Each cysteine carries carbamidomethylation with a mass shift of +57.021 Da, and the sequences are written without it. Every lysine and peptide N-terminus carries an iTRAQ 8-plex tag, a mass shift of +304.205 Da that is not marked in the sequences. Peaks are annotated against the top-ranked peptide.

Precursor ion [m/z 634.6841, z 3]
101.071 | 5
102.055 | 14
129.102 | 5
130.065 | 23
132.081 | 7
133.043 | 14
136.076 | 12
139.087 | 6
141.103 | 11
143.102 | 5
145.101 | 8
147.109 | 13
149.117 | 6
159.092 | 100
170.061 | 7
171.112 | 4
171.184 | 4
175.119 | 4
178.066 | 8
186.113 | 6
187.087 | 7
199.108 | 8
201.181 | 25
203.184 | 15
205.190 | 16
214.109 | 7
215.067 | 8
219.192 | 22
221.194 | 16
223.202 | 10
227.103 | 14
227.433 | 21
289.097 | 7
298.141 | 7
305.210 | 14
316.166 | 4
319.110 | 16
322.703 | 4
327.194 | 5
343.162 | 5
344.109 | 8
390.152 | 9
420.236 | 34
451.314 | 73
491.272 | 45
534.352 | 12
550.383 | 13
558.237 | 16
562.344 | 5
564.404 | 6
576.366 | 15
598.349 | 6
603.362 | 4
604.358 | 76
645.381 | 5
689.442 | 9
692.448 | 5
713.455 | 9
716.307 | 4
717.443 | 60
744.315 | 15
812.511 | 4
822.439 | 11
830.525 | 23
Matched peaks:
y1: 451.314
y2: 598.349
b1: 420.236
b2: 491.272
b3: 604.358
b4: 717.443
b5: 830.525
y2-CH4SO: 534.352
y4-CH4SO: 822.439
b5-H2O: 812.511
a3: 576.366
a4: 689.442
int CQ: 289.097
imm Q: 101.071
imm C(cam): 133.043
imm W: 159.092
tag ion: 305.210
Proposed sequence: DALLLWCQM[+15.9949]K
Assignment confidence: 99%
Mods: oxidation on M9
Chemical formula: C71[13C]14H140N20[15N]2O22S2
Bond coverage: 7 of 9
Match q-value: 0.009
Order not shown by the fragments: W6-Q8

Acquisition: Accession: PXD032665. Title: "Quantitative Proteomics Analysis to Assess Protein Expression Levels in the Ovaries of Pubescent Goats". The sample was sourced from Capra hircus. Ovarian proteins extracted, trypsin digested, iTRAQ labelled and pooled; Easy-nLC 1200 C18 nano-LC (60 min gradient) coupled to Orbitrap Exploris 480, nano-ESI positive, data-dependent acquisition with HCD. Conditions of this sample: strain: Anhui white goat; material: ovary; itraq mix: prepubertal and pubertal ovaries. Proteins were subjected to digestion with trypsin.